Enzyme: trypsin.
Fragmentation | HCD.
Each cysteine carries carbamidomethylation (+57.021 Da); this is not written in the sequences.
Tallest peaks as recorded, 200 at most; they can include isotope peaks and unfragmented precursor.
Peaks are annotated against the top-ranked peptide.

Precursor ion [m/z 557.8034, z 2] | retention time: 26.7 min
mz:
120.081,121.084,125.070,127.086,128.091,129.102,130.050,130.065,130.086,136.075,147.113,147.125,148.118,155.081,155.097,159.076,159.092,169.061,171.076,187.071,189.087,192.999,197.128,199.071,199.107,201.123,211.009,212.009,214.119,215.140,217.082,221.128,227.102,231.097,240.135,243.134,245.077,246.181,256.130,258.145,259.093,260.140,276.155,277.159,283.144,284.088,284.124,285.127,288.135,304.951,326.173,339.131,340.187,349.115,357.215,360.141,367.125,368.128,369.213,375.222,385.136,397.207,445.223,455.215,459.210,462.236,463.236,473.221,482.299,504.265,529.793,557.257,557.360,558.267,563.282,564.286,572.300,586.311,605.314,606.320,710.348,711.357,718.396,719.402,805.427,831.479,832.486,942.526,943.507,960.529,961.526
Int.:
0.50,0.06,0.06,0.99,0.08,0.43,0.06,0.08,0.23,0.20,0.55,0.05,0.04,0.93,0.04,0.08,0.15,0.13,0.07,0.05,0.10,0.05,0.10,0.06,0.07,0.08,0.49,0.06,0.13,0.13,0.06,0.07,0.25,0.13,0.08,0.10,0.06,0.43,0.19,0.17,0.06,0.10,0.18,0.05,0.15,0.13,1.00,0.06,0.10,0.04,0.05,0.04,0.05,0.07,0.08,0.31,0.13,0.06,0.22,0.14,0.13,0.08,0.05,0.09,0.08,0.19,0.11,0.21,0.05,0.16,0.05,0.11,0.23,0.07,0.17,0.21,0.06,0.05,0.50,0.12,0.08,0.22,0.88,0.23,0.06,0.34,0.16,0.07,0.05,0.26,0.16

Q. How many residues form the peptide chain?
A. 10 residues in total.

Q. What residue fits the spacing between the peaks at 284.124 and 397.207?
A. A residue mass of 113.084, that of leucine or isoleucine (L/I), matches the observed gap of 113.083.

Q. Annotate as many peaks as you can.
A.
* 147.113 = y1 +K
* 246.181 = y2 +V
* 375.222 = y3 +E
* 504.265 = y4 +E
* 605.314 = y5 +T
* 718.396 = y6 +I
* 831.479 = y7 +I
* 960.529 = y8 +E
* 155.081 = b2 +GP
* 284.124 = b3 +E
* 397.207 = b4 +I
* 129.102 = y1-H2O
* 130.086 = y1-NH3
* 357.215 = y3-H2O
* 127.086 = a2
* 256.130 = a3
* 369.213 = a4
* 197.128 = internal IT-H2O
* 199.107 = internal PE-CO
* 215.140 = internal IT
* 227.102 = internal PE
* 231.097 = internal TE
* 243.134 = internal EI
* 259.093 = internal EE
* 340.187 = internal PEI
* 360.141 = internal TEE
* 459.210 = internal TEEV
* 473.221 = internal ITEE
* 128.091 = a2 iso1
* 148.118 = y1 iso1
* 285.127 = b3 iso1
* 606.320 = y5 iso1
* 719.402 = y6 iso1
* 832.486 = y7 iso1
* 961.526 = y8 iso1

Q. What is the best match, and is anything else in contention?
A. GPEIITEEVK, probability 0.99

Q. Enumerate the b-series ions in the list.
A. b2, b3 and b4.

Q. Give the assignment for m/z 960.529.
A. The identity of the m/z 960.529 peak is y8: the last 8 residues (EIITEEVK), charge 1+.